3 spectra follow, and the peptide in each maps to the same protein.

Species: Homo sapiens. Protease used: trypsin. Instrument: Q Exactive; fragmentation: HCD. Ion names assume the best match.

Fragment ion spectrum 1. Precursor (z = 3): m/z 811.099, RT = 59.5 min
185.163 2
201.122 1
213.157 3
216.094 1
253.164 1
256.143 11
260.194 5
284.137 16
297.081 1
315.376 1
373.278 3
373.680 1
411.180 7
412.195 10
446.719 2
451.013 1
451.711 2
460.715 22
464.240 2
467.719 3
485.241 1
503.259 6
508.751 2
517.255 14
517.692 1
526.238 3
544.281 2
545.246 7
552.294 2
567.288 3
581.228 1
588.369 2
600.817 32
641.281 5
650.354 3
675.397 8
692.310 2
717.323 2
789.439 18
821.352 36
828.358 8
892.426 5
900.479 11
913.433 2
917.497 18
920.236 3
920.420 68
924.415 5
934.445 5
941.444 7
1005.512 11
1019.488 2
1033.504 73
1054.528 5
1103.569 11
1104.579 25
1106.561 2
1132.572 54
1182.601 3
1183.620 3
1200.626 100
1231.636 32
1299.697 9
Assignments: 260.19 [y2 +LK] | 373.28 [y3 +L] | 588.37 [y5 +SQ] | 675.40 [y6 +S] | 789.44 [y7 +N] | 917.50 [y8 +Q] | 1103.57 [y9 +W] | 552.29 [y9++] | 1200.63 [y10 +P] | 600.82 [y10++] | 1299.70 [y11 +V] | 650.35 [y11++] | 545.25 [b4] | 692.31 [b5 +F] | 821.35 [b6 +E] | 411.18 [b6++] | 920.42 [b7 +V] | 460.72 [b7++] | 1033.50 [b8 +L] | 517.26 [b8++] | 1132.57 [b9 +V] | 1231.64 [b10 +V] | 900.48 [y8-NH3] | 253.16 [b2-NH3] | 451.71 [b7-H2O++] | 892.43 [a7] | 1005.51 [a8] | 1104.58 [a9] | 185.16 [internal VL-CO] | 213.16 [internal VL] | 216.09 [internal SQ] | 256.14 [internal PW-CO] | 284.14 [internal PW] | 412.20 [internal PWQ] | 526.24 [internal PWQN]
Best hit: LRC(cam)DFEVLVVPWQNSSQLLK
Assignment confidence: firm, 99%

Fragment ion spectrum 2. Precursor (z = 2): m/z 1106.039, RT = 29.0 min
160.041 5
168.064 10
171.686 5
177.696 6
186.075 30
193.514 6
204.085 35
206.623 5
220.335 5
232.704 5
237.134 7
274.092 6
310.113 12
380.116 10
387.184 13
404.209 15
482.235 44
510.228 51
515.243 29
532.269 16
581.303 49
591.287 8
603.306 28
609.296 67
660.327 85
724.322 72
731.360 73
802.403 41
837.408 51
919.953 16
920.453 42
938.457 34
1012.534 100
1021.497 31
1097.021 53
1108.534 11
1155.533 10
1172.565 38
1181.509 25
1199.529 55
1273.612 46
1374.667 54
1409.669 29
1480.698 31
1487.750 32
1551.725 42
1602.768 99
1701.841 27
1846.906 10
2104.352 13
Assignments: 404.21 [y3 +QEK] | 532.27 [y4 +Q] | 603.31 [y5 +A] | 660.33 [y6 +G] | 731.36 [y7 +A] | 802.40 [y8 +A] | 1012.53 [y10 +PL] | 1172.57 [y11 +C(cam)] | 1273.61 [y12 +T] | 1374.67 [y13 +T] | 1487.75 [y14 +L] | 1602.77 [y15 +D] | 1701.84 [y16 +V] | 919.95 [y17++ +H] | 510.23 [b5] | 609.30 [b6 +V] | 724.32 [b7 +D] | 837.41 [b8 +L] | 938.46 [b9 +T] | 1199.53 [b11 +TC(cam)] | 1409.67 [b13 +PL] | 1480.70 [b14 +A] | 1551.73 [b15 +A] | 387.18 [y3-NH3] | 515.24 [y4-NH3] | 1155.53 [y11-NH3] | 591.29 [b6-H2O] | 920.45 [b9-H2O] | 1021.50 [b10-H2O] | 1181.51 [b11-H2O] | 482.24 [a5] | 581.30 [a6] | 1097.02 [p-H2O++] | 237.13 [internal HV] | 310.11 [internal GDH]
Best hit: VTGDHVDLTTC(cam)PLAAGAQQEK
Assignment confidence: firm, 99%

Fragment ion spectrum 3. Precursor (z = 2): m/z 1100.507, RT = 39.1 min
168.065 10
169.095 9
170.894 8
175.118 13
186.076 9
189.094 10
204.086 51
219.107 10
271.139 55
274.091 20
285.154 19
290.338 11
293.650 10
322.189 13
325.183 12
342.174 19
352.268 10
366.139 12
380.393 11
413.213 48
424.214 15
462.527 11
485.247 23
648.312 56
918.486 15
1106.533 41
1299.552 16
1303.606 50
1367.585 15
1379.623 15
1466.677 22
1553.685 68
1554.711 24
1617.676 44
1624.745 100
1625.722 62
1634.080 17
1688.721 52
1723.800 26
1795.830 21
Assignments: 175.12 [y1 +R] | 322.19 [y2 +F] | 485.25 [y3 +Y] | 648.31 [y4 +Y] | 1106.53 [y9] | 1367.59 [y11 +NM(ox)] | 1617.68 [y13 +SY] | 1688.72 [y14 +A] | 271.14 [b3 +AAQ] | 342.17 [b4 +A] | 413.21 [b5 +A] | 1303.61 [y11-CH4SO] | 1553.69 [y13-CH4SO] | 1723.80 [y15-CH4SO]
Best hit: AAQAAVASYNM(ox)GSNSIYYFR
Assignment confidence: firm, 99%

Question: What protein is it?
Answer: Cystatin-M (CST6, Q15828).

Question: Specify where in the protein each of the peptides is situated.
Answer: AAQAAVASYNMGSNSIYYFR (51-70), VTGDHVDLTTCPLAAGAQQEK (103-123), LRCDFEVLVVPWQNSSQLLK (124-143).

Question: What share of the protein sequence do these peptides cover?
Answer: Coverage by residue: 61 of 149 (41%).